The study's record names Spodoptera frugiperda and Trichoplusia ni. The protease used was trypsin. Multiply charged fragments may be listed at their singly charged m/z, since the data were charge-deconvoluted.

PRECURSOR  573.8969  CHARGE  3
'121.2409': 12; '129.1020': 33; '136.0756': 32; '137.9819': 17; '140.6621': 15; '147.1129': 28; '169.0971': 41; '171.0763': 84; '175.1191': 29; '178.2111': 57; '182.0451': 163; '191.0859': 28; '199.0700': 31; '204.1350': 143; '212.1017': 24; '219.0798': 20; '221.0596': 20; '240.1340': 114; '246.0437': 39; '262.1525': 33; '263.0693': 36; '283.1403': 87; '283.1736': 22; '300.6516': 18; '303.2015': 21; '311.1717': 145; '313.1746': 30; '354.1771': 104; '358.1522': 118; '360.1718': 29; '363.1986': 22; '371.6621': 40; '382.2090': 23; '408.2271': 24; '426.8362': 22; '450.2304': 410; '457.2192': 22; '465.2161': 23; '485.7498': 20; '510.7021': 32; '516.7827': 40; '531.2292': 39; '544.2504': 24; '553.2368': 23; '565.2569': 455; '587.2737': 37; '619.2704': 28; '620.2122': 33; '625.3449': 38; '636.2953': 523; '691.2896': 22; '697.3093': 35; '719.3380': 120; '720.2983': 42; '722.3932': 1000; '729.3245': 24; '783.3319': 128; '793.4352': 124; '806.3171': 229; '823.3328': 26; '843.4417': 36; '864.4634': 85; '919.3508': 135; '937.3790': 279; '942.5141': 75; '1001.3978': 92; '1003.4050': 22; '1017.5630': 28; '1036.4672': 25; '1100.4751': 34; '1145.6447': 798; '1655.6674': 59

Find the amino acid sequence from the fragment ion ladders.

Taking the precursor at m/z 573.8969 with its charge of 3+, we get a neutral mass of 1718.669 Da.

From a start of water plus a proton (19.018), the y ions read from the C-terminal end:
y1 175.1191: +156.1013 = R
y2 262.1525: +87.0334 = S
y3 363.1986: +101.0461 = T
y4 450.2304: +87.0318 = S
y5 565.2569: +115.0265 = D
y6 636.2953: +71.0384 = A
y7 783.3319: +147.0366 = M(+15.99)
y9 1001.3978: +218.0659 = possibly A + M(+15.99), or M + S
y10 1100.4751: +99.0773 = V
Taking the last y ion from MH+ leaves 619.20 = a gap of unknown composition

b series from the N-terminal end, starting value H+ (1.007):
b2 263.0693: +262.0620 = possibly D + M(+15.99), or M + M
b(n) 620.2122: +357.1429 = a gap of unknown composition
b(n) 806.3171: +186.1049 = possibly S + V

The complement of y 1001.3978 lies 87.03 from b 806.3171: S
The complement of y 783.3319 lies 131.03 from b 806.3171: M

Result: <gap 262.0620><gap 357.1429>VSMM(+15.99)ADSTSR, incomplete where a mass is shown.

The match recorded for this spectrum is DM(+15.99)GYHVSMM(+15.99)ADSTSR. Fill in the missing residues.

262.0620 = DM(+15.99) (calculated 262.062)
357.1429 = GYH (calculated 357.144)
Calculated mass 1718.670 Da; observed 1718.669 Da.

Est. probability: 0.98
Labelled peaks:
y6	636.2953
y5	565.2569
y4	450.2304
b7	806.3171
b8-H2O	919.3508
y7	783.3319
internal GYH	358.1522
y9	1001.3978
y13-H2O++	720.2983
y11-CH4SO++	587.2737
b2	263.0693
y10	1100.4751
y2	262.1525
b5	620.2122
immonium Y	136.0756
b2-CH4SO	199.0700
y1	175.1191
y11++	619.2704
y10-CH4SO	1036.4672
y3	363.1986
internal GYHV	457.2192